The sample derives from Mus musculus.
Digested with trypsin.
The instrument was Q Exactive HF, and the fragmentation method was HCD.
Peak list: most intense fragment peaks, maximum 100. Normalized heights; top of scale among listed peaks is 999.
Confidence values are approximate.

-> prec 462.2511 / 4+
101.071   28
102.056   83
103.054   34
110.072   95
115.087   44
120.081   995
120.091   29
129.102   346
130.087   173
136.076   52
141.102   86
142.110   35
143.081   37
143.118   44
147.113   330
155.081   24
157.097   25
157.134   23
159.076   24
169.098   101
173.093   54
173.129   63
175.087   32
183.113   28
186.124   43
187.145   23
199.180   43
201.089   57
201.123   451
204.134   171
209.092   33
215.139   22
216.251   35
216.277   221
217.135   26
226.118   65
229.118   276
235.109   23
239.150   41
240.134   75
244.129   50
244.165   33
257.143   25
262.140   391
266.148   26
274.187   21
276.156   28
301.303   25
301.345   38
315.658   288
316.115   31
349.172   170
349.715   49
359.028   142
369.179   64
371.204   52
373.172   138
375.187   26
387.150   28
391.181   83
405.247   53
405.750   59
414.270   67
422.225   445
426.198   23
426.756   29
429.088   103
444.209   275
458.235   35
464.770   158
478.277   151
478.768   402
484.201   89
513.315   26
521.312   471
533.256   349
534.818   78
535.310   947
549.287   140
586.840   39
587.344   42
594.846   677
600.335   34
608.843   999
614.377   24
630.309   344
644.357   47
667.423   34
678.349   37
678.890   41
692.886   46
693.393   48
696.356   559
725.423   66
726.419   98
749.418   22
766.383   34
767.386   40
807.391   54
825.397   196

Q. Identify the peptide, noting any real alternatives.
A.
1. VRDSTGARIIFPAAEDK (0.99)

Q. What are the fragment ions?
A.
mz,ion
102.056,imm. E
115.087,internal AA-CO
120.081,b(2)-NH3 2+
129.102,y(1)-H2O
130.087,y(1)-NH3
141.102,internal PA-CO
143.081,internal AA
147.113,y(1)
159.076,internal TG
169.098,internal PA
239.150,b(2)-NH3
240.134,internal PAA
244.129,y(2)-H2O
262.140,y(2)
315.658,y(6) 2+
316.115,internal AED
369.179,internal PAAE
371.204,b(3)
373.172,y(3)-H2O
387.150,internal AAED
391.181,y(3)
422.225,b(8) 2+
444.209,y(4)-H2O
458.235,b(4)
478.768,b(9) 2+
484.201,internal PAAED
533.256,y(5)
535.310,b(10) 2+
600.335,b(11)-NH3 2+
608.843,b(11) 2+
630.309,y(6)
644.357,y(12) 2+
692.886,b(13) 2+
693.393,b(13) 2+ 13C

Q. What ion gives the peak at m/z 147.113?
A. Peak at m/z 147.113, assigned y(1): the last residue (K), charge 1+.

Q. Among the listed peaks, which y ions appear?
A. y1, y2, y3, y5, y6 and y12.

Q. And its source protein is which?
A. Vigilin (Hdlbp, Q8VDJ3), residues 753 to 769.